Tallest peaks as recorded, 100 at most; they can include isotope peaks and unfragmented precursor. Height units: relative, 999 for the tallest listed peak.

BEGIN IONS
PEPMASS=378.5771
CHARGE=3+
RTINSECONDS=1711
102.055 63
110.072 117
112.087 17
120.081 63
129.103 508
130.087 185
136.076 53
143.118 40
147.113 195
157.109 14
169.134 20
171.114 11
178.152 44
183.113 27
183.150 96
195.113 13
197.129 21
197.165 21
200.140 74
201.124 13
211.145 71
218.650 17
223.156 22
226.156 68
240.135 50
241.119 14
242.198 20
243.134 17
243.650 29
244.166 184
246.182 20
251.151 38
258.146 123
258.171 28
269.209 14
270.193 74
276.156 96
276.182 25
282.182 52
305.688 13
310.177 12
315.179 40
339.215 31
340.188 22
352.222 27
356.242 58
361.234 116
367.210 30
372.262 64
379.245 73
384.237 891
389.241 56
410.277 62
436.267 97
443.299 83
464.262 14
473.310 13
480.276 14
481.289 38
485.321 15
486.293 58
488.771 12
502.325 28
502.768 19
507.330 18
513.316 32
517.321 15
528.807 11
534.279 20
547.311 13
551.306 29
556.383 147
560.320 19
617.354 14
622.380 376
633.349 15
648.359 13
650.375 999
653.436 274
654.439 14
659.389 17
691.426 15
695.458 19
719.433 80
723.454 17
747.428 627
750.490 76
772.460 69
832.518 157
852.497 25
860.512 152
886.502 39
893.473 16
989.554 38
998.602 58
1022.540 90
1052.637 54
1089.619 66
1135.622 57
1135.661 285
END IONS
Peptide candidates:
* RINPPLAKPK [99%]
PTMs: none; Matched intensity: 37%; Bonds covered: 8 of 9; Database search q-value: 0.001; Protein match: Chromodomain Y-like protein 2 (CDYL2, Q8N8U2); Position in protein: 108-117; Taxon: Homo sapiens; Order not shown by the fragments: R1-I2
Identified fragments:
112.087	imm R-NH3
129.103	y1-H2O
130.087	y1-NH3
147.113	y1
226.156	y2-H2O
242.198	a2
244.166	y2
270.193	b2
282.182	internal-PLA
356.242	a3
367.210	b3-NH3
372.262	y3
384.237	b3
410.277	internal-PLAK
443.299	y4
464.262	b4-NH3
481.289	b4
507.330	internal-PPLAK
556.383	y5
653.436	y6
654.439	y6 isotope
691.426	b6
750.490	y7

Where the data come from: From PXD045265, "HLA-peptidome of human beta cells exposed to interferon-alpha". Sample origin: Homo sapiens. Conditions of this sample: strain: ECN90 beta-cell line; material: pancreatic beta cells; treatment: interferon-alpha; fraction: even HPLC fractions pool. No protease digestion was performed before the peptides were measured. Acquired on Q Exactive HF.